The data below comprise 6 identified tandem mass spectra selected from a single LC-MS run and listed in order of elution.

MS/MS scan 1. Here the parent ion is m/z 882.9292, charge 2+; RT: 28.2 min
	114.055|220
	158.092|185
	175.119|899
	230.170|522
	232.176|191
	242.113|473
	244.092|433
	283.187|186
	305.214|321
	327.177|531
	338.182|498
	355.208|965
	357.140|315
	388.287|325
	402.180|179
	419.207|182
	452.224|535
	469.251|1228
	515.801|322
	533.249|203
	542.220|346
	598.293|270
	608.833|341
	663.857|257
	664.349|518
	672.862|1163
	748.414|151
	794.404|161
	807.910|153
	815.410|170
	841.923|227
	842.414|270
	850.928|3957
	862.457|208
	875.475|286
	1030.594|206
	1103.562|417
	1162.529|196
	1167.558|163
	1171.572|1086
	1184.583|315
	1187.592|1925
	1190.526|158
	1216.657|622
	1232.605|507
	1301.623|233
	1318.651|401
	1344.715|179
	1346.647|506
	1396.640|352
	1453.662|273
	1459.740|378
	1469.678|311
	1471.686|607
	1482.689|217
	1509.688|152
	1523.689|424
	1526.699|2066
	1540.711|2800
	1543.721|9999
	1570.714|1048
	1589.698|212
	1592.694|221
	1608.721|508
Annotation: {"175.119": "y1", "419.207": "y3", "533.249": "y4", "114.055": "b1", "242.113": "b2", "357.140": "b3", "542.220": "b5", "1103.562": "b7", "1232.605": "b8", "1346.647": "b9", "158.092": "y1-NH3", "355.208": "y3-CH4SO", "402.180": "y3-NH3", "469.251": "y4-CH4SO", "598.293": "y5-CH4SO", "1030.594": "y6-CH4SO", "1216.657": "y8-CH4SO", "1344.715": "y9-CH4SO", "1459.740": "y10-CH4SO", "1318.651": "a9", "850.928": "prec-CH4SO++", "305.214": "tag ion"}
Assignment: (+42.01)-AQDQGEK(+304.21)ENPM(+15.99)R [90%]
Precursor neutral mass: 1763.844 Da

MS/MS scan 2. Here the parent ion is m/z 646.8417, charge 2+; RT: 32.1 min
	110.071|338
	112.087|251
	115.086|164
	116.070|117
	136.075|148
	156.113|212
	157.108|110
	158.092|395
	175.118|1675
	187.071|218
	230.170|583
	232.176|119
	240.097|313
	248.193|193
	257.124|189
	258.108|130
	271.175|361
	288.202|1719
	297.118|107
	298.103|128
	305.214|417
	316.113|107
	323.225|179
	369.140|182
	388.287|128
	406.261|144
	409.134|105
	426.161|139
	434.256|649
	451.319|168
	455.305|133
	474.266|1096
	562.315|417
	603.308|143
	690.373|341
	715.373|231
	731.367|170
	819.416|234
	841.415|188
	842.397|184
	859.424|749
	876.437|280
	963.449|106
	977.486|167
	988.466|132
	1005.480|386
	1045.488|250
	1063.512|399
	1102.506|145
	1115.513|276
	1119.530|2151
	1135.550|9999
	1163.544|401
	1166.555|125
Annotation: {"175.118": "y1", "288.202": "y2", "474.266": "y4", "603.308": "y5", "731.367": "y6", "859.424": "y7", "434.256": "b1", "562.315": "b2", "690.373": "b3", "819.416": "b4", "876.437": "b5", "1005.480": "b6", "157.108": "y1-H2O", "158.092": "y1-NH3", "271.175": "y2-NH3", "841.415": "y7-H2O", "842.397": "y7-NH3", "406.261": "a1", "977.486": "a6", "298.103": "int(EGE-H2O)", "316.113": "int(EGE)", "112.087": "Imm-R-NH3", "305.214": "tag ion"}
Assignment: (+304.21)-EQQEGELR [99%]
Precursor neutral mass: 1291.669 Da

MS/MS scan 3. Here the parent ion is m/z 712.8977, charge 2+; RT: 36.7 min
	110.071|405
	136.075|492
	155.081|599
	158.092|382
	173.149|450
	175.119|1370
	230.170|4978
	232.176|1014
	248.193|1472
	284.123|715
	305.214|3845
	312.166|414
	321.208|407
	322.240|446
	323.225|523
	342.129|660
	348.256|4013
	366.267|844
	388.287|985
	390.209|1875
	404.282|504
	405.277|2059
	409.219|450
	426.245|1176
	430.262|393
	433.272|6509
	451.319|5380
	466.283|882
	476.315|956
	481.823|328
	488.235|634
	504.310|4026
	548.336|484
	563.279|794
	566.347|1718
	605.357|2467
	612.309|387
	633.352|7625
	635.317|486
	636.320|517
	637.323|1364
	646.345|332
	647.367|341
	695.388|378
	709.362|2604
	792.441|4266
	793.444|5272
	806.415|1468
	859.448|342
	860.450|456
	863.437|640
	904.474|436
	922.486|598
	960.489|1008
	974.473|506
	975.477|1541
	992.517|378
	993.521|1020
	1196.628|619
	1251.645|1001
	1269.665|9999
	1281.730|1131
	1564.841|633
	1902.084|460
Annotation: {"451.319": "y1", "566.347": "y2", "695.388": "y3", "792.441": "y4", "992.517": "y6", "433.272": "b1", "504.310": "b2", "633.352": "b3", "859.448": "b5", "974.473": "b6", "548.336": "y2-H2O", "405.277": "a1", "476.315": "a2", "605.357": "a3", "342.129": "int(PED)", "305.214": "tag ion"}
Assignment: (+304.21)-QAEPEDK(+304.21) [99%]
Precursor neutral mass: 1423.781 Da

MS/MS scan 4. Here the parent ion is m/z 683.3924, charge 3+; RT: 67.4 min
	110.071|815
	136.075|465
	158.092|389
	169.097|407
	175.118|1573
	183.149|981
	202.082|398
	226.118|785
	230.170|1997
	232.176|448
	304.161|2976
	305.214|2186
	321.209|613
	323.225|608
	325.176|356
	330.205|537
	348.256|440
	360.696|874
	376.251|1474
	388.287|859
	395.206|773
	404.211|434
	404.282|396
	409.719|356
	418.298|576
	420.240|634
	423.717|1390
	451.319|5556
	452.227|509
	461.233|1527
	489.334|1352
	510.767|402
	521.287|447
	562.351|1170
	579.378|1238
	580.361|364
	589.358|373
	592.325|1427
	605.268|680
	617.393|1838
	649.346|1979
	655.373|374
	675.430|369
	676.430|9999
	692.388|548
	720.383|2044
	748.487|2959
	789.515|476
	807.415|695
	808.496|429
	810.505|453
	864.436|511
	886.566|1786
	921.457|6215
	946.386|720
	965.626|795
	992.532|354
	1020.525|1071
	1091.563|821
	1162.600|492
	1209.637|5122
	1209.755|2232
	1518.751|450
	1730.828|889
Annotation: {"451.319": "y1", "579.378": "y2", "676.430": "y3", "789.515": "y4", "886.566": "y5", "420.240": "b1", "521.287": "b2", "592.325": "b3", "649.346": "b4", "720.383": "b5", "807.415": "b6", "864.436": "b7", "921.457": "b8", "1020.525": "b9", "1091.563": "b10", "1162.600": "b11", "562.351": "y2-NH3", "330.205": "y3-NH3++", "692.388": "a5", "992.532": "a9", "169.097": "int(AP)", "202.082": "int(SGG)", "226.118": "int(PQ)", "305.214": "tag ion"}
Assignment: (+304.21)-DTAGASGGVAAPLPQK(+304.21) [99%]
Precursor neutral mass: 2047.155 Da

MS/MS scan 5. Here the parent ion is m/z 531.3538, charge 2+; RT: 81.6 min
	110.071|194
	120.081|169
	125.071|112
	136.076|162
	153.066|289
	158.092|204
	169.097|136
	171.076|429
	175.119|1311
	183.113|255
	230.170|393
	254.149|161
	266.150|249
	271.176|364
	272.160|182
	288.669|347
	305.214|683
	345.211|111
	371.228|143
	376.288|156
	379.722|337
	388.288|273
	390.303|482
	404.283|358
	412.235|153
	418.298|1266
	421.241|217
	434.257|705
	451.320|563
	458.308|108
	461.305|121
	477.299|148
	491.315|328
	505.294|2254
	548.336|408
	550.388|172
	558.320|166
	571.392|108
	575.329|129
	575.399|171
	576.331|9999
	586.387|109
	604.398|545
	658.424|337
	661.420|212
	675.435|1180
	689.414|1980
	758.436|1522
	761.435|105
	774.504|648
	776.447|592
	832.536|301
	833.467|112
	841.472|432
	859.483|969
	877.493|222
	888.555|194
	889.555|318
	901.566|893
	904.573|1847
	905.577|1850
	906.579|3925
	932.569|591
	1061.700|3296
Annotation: {"175.119": "y1", "458.308": "y4", "571.392": "y5", "658.424": "y6", "404.283": "b1", "491.315": "b2", "604.398": "b3", "675.435": "b4", "774.504": "b5", "158.092": "y1-NH3", "271.176": "y2-NH3", "586.387": "b3-H2O", "376.288": "a1", "1061.700": "prec", "305.214": "tag ion"}
Assignment: (+304.21)-VSIAVLR [90%]
Precursor neutral mass: 1060.693 Da

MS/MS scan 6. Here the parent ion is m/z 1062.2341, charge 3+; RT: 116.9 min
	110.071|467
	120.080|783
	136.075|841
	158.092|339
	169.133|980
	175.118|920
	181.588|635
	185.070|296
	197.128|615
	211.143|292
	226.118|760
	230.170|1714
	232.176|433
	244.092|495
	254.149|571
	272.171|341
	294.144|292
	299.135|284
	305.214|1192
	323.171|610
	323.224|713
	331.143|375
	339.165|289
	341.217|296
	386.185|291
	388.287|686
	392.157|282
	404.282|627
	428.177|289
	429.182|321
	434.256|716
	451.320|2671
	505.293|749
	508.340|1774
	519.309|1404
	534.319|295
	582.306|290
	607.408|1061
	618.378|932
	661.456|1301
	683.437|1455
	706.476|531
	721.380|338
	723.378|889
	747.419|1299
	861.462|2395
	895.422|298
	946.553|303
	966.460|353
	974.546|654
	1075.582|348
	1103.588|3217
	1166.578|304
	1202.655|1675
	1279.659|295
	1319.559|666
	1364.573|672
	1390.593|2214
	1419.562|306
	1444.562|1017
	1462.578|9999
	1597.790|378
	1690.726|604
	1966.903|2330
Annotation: {"451.320": "y1", "508.340": "y2", "607.408": "y3", "706.476": "y4", "434.256": "b1", "505.293": "b2", "618.378": "b3", "747.419": "b4", "861.462": "b5", "974.546": "b6", "1103.588": "b7", "1202.655": "b8", "946.553": "a6", "254.149": "int(PVG)", "331.143": "int(GC(+57.02)L)", "392.157": "int(YNN)", "136.075": "Imm-Y", "305.214": "tag ion"}
Assignment: (+304.21)-EALENIEVPVGC(+57.02)LMVYNNEVVGK(+304.21) [99%]
Precursor neutral mass: 3183.680 Da

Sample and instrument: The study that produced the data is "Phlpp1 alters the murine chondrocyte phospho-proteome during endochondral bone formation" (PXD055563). Source species: Mus musculus. The proteins were cleaved with trypsin. Tandem mass spectra were obtained on Orbitrap Fusion Lumos.